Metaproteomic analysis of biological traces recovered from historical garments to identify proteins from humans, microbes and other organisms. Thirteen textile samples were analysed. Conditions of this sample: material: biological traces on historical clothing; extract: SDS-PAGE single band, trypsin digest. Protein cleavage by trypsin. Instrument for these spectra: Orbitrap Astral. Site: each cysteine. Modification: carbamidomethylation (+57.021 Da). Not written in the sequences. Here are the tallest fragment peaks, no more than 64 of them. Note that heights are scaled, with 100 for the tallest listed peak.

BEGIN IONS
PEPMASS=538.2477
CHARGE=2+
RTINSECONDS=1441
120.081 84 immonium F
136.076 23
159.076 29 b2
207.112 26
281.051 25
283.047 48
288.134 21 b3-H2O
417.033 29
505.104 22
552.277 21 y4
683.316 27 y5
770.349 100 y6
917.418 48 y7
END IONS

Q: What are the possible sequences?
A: ASFSMEFTR, high

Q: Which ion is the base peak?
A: m/z 770.349, ion y6, the last 6 residues (SMEFTR), charge 1+.